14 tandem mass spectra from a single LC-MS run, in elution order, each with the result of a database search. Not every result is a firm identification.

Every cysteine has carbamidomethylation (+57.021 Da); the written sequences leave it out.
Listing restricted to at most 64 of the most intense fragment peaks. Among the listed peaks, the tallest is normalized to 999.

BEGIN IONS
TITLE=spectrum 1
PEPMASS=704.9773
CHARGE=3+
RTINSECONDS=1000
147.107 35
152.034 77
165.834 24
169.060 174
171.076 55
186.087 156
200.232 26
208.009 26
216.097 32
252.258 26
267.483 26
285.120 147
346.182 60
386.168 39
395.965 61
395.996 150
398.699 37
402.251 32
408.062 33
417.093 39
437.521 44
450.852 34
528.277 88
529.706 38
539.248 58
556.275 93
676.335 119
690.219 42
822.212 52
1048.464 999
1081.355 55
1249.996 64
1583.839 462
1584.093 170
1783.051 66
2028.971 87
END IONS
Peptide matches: no confident match

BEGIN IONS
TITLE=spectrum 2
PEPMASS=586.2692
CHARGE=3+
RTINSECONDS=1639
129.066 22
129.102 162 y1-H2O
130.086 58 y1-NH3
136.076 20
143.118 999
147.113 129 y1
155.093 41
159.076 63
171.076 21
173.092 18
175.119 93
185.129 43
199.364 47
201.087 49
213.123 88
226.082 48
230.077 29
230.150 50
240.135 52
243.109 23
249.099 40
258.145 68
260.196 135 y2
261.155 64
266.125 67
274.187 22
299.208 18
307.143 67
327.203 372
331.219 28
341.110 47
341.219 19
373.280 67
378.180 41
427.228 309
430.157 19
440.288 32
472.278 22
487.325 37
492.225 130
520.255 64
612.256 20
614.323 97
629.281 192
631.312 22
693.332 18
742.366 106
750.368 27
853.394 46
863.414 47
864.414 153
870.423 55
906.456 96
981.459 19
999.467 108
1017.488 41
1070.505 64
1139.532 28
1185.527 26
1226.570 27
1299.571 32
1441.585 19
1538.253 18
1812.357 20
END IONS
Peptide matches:
- QTSEEEDSLAMEFLK: 60%

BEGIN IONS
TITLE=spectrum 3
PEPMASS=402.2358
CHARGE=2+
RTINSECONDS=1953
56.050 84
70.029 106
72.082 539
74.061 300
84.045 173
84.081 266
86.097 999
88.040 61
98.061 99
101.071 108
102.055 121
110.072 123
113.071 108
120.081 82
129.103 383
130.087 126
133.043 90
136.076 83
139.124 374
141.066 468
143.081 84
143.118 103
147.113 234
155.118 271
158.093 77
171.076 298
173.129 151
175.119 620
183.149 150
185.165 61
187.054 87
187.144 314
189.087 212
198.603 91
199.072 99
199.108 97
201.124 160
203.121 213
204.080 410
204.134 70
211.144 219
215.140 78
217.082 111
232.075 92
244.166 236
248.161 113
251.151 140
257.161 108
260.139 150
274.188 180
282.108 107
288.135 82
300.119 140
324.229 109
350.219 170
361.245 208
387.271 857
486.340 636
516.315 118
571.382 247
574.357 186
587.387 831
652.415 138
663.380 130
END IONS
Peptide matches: none found

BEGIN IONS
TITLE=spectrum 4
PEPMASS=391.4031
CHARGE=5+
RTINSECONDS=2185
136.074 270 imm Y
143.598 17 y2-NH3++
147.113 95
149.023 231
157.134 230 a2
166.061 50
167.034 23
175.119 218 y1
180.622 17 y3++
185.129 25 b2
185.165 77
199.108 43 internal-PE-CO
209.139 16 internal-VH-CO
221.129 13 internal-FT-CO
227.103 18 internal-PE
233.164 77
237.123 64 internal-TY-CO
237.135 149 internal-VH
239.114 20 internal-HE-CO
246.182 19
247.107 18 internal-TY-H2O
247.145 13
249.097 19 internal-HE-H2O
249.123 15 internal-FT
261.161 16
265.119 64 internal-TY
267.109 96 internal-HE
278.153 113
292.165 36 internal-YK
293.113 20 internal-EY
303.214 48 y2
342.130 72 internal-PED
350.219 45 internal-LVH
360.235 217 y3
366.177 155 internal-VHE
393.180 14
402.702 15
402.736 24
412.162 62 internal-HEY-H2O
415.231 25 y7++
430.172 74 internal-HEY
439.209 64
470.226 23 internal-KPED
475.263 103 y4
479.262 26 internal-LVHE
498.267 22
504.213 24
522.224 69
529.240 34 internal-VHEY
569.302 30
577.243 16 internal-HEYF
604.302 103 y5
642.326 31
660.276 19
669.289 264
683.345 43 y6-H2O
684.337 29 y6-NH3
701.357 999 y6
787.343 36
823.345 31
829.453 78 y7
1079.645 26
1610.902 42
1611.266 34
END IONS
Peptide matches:
- ALVHEYFTYKPEDGKR: 99%
Elemental formula: C90H133N23O26
Cleavages seen: 8 of 15
Species: Schistosoma mansoni

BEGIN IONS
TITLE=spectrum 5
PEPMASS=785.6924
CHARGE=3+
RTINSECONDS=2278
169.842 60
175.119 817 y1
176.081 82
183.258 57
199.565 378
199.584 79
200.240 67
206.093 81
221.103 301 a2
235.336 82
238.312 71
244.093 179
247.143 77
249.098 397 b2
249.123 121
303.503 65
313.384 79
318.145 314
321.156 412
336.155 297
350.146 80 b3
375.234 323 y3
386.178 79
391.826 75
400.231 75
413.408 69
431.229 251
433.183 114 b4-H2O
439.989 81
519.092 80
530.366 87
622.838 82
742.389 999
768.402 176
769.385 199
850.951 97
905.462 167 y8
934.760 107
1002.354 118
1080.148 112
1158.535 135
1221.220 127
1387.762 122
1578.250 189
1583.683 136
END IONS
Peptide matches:
- [-17.0265]-QHTTQATENFGDHNTSIDSIR: 75%

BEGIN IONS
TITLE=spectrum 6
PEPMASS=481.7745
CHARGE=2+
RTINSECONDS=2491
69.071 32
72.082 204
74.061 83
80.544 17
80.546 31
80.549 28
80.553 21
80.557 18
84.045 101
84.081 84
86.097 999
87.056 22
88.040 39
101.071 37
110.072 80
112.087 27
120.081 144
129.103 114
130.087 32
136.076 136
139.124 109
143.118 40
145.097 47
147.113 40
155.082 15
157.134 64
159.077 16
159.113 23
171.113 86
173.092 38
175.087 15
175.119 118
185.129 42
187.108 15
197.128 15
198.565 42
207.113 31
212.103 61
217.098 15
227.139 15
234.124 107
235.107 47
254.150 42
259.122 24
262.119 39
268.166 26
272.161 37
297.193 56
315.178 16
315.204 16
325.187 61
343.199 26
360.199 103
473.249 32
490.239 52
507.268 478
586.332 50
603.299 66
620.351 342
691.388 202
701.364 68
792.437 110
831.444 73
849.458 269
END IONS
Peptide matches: unassigned

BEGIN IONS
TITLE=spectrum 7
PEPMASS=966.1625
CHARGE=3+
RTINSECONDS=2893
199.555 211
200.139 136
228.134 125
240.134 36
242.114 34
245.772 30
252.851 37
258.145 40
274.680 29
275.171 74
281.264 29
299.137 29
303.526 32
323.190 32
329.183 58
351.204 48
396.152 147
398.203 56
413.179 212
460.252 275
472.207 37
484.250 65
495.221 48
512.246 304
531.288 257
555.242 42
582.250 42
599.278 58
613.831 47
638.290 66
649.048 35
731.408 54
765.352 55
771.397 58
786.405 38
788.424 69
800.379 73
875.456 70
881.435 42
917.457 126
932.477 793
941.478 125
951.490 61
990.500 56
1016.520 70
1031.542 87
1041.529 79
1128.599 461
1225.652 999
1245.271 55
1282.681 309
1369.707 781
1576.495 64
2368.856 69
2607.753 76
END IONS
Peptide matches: unassigned

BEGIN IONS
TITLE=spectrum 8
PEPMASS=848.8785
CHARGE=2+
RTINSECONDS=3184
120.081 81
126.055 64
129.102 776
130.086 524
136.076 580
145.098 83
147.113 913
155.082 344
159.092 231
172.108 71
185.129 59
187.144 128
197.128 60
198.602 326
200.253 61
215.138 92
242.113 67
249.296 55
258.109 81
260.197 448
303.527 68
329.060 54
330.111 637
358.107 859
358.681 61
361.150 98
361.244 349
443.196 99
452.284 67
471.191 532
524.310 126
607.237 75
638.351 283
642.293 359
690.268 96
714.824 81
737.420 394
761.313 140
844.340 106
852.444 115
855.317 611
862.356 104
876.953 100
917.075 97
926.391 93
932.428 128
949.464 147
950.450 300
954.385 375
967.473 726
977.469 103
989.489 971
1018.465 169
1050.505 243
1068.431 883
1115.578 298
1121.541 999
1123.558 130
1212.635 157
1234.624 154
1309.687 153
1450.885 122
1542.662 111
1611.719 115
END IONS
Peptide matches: no reliable match

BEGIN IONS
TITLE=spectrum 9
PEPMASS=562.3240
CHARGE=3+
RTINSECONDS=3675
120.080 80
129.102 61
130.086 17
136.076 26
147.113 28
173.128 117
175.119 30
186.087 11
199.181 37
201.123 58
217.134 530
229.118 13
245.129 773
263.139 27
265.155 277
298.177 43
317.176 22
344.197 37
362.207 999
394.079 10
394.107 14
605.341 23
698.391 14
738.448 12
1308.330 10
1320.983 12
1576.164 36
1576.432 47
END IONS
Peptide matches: no peptide assigned

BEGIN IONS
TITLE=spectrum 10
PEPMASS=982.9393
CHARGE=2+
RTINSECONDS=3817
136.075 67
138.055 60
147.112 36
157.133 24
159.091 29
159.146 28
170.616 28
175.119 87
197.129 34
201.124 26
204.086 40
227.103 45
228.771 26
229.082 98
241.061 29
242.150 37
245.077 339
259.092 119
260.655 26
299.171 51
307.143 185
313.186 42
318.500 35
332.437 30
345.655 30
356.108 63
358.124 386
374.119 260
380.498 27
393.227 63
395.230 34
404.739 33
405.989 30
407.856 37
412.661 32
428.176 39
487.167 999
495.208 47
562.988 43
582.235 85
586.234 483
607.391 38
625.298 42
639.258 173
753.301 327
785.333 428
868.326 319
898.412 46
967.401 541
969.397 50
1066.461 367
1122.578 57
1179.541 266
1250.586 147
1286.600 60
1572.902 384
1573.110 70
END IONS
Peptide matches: unidentified

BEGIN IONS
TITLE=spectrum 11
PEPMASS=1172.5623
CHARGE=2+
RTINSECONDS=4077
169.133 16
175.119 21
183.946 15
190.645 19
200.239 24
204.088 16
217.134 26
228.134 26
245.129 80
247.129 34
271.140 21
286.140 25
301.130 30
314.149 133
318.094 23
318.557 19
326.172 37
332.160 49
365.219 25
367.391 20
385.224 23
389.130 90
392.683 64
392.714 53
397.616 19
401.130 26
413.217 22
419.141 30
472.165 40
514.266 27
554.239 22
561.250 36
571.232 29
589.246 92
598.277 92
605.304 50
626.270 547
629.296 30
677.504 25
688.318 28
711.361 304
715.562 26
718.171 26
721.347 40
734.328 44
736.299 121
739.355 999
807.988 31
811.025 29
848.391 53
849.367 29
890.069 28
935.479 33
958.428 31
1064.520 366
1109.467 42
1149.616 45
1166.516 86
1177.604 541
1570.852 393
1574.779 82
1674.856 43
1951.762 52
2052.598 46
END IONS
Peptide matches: not identified

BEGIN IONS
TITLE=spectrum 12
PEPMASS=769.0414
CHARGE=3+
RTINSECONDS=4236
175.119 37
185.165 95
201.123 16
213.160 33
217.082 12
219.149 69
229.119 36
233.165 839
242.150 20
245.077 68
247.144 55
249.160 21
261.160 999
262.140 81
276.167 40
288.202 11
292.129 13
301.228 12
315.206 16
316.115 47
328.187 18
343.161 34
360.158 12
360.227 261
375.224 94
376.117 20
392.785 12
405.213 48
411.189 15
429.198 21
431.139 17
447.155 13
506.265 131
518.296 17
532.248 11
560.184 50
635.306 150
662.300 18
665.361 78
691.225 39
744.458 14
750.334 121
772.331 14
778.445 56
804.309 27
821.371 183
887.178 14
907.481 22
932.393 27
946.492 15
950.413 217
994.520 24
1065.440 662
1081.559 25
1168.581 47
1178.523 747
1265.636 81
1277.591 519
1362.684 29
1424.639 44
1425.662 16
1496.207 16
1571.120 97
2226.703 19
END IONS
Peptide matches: unknown

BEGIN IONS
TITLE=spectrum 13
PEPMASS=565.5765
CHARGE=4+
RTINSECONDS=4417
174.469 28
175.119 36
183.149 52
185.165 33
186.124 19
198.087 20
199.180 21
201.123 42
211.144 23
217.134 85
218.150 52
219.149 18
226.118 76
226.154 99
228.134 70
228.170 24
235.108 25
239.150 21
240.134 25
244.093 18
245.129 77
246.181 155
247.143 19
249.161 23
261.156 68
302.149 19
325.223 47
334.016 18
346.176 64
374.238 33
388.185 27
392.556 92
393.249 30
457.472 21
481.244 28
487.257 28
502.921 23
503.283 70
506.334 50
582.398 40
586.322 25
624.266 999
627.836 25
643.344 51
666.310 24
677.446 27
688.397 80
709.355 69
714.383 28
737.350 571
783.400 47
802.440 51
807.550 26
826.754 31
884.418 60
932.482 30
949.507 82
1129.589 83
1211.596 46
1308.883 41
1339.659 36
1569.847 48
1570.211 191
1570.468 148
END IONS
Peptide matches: unidentified

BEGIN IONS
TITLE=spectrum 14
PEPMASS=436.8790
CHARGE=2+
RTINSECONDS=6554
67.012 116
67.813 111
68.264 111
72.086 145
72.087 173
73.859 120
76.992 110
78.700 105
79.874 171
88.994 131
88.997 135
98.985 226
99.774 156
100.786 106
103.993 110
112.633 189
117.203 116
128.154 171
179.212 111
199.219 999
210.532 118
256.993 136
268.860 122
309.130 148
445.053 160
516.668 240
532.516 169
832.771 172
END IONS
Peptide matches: unassigned

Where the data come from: Material from Schistosoma mansoni was analysed. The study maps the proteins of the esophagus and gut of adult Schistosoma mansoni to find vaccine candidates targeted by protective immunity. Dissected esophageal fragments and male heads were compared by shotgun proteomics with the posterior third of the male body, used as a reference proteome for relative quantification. Experimental condition: material: esophageal fragment; time: adult, 45 days after mouse infection. The proteins had been digested by trypsin.